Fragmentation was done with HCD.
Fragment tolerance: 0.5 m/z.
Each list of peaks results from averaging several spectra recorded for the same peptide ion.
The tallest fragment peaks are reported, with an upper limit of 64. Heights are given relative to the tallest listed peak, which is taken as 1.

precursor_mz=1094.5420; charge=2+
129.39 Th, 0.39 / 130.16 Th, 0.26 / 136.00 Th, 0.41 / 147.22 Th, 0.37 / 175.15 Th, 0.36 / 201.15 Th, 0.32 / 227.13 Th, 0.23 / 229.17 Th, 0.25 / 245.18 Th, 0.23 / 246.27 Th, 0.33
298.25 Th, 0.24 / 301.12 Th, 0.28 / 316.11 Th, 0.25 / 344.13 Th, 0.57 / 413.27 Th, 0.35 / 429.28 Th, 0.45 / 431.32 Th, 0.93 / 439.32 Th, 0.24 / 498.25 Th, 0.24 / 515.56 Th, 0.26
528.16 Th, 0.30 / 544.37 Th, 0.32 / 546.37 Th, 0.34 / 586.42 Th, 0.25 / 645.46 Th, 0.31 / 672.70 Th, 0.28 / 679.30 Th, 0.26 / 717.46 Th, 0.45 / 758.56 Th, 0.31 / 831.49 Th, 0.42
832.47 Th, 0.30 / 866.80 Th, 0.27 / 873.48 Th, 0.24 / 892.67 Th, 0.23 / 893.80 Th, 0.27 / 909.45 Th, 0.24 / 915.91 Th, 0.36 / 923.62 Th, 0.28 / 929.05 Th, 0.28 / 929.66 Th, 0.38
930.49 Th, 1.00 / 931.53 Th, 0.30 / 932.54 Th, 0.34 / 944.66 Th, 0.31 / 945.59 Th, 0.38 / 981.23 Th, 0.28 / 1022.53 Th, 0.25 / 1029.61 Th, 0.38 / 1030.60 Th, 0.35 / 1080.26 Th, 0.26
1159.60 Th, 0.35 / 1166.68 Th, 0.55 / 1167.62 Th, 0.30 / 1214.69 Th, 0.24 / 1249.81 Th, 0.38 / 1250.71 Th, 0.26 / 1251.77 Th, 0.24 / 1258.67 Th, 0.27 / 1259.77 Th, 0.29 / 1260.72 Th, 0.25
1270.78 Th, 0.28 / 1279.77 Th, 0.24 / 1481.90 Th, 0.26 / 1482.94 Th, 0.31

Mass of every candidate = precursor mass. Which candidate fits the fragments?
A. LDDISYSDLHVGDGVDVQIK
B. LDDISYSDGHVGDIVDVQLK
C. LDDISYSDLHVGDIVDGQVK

The peptide is LDDISYSDLHVGDIVDGQVK (C). b and y ions that find a matching peak: 17 for A, 10 for B and 21 for C.

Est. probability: 0.99
Assigned peaks: 136.00 = imm. Y, 147.22 = y1+, 201.15 = a2+, 229.17 = b2+, 246.27 = y2+, 316.11 = a3+, 344.13 = b3+, 413.27 = y4-H2O+, 429.28 = a4+, 431.32 = y4+, 439.32 = b4-H2O+, 515.56 = y10++, 544.37 = b5+, 546.37 = y5+, 645.46 = y6+, 679.30 = a6+, 758.56 = y7+, 866.80 = y16++, 873.48 = y8+, 909.45 = b8+, 930.49 = y9+, 931.53 = y9+ M+1, 1022.53 = b9+, 1029.61 = y10+, 1159.60 = b10+, 1166.68 = y11+, 1167.62 = y11+ M+1, 1258.67 = b11+, 1279.77 = y12+, 1481.90 = y14+